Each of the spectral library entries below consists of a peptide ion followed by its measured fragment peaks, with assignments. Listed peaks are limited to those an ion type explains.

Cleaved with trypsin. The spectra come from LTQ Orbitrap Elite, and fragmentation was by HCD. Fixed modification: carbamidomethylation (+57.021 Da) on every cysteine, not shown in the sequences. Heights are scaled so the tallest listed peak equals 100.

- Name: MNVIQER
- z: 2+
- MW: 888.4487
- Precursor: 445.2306
m/z (Th), int, Ion
101.071, 5, immonium Q
102.055, 4, immonium E
104.053, 100, immonium M
112.087, 2, immonium R-NH3
158.092, 7, y1-NH3
175.119, 32, y1
185.164, 7, int(VI-CO)
186.124, 13, int(NV-CO)
213.160, 2, int(VI)
214.119, 7, int(NV)
218.096, 8, a2
229.064, 17, b2-NH3
242.150, 4, int(IQ)
246.091, 79, b2
258.108, 3, int(QE)
287.134, 6, y2-NH3
304.162, 10, y2
327.202, 2, int(NVI)
328.131, 4, b3-NH3
341.217, 2, int(VIQ)
345.159, 10, b3
414.208, 4, y3-H2O
415.193, 12, y3-NH3
432.220, 69, y3
528.280, 6, y4-NH3
545.304, 99, y4
586.299, 2, b5
627.343, 3, y5-NH3
644.372, 87, y5
741.389, 23, y6-NH3
758.416, 91, y6
Chance of being right: 99%

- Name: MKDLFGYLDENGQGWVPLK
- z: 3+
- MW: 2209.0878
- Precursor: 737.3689
m/z (Th), int, Ion
101.071, 6, immonium Q
102.055, 4, immonium E
104.053, 4, immonium M
120.081, 20, immonium F
129.102, 25, y1-H2O
130.087, 6, y1-NH3
136.076, 27, immonium Y
147.113, 24, y1
159.092, 13, immonium W
172.072, 2, int(NG)
183.149, 15, int(PL-CO)
186.088, 4, int(GQ)
193.098, 5, int(GY-CO)
201.124, 6, int(DL-CO)
211.144, 14, int(PL)
217.082, 6, int(DE-CO)
221.093, 7, int(GY)
229.118, 9, int(DL)
244.109, 8, int(GW)
245.078, 4, int(DE)
260.143, 4, b2
260.198, 10, y2
357.250, 100, y3
368.162, 6, int(FGY)
375.171, 8, b3
392.184, 2, int(YLD)
456.318, 16, y4
488.256, 4, b4
607.330, 5, a5
635.327, 6, b5
642.387, 3, y5
692.340, 4, b6
699.419, 23, y6
810.453, 3, y7-NH3
855.414, 15, b7
884.498, 11, y8
968.500, 4, b8
998.541, 7, y9
1083.516, 7, b9
1212.538, 4, b10
1225.586, 4, y11-NH3
1242.607, 6, y11
Chance of being right: 99%

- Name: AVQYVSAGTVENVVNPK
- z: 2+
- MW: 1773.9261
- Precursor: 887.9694
m/z (Th), int, Ion
101.071, 13, immonium Q
129.102, 19, y1-H2O
130.086, 6, y1-NH3
136.075, 6, immonium Y
143.117, 8, a2
147.113, 23, y1
171.112, 8, b2
226.155, 10, y2-H2O
244.166, 100, y2
264.134, 9, int(QY-CO)
292.129, 7, int(QY)
299.171, 39, b3
358.208, 12, y3
391.198, 7, int(VQY)
457.275, 5, y4
462.236, 16, b4
799.433, 6, y7
1056.564, 5, y10
1214.634, 22, y12
1531.763, 6, b15
Chance of being right: 99%

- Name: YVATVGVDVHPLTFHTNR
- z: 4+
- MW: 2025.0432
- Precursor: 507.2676
m/z (Th), int, Ion
110.071, 35, immonium H
120.081, 7, immonium F
136.076, 100, immonium Y
145.097, 13, int(AT-CO)
155.082, 6, int(AT-H2O)
173.093, 10, int(AT)
173.129, 25, int(TV-CO)
175.119, 8, y1
201.124, 5, int(TV)
235.144, 66, a2
263.139, 18, b2
272.124, 8, int(GVD)
352.162, 5, int(DVH)
371.194, 6, int(VGVD)
390.208, 5, y3
493.263, 12, y8^2
527.271, 6, y4
552.795, 7, y9-H2O^2
561.792, 11, y9^2
611.334, 5, y10^2
668.845, 7, y11^2
674.339, 4, y5
718.378, 3, y12^2
746.888, 31, y13^2
775.386, 6, y6
796.410, 9, y14^2
888.472, 8, y7
985.522, 72, y8
1122.588, 12, y9
Chance of being right: 99%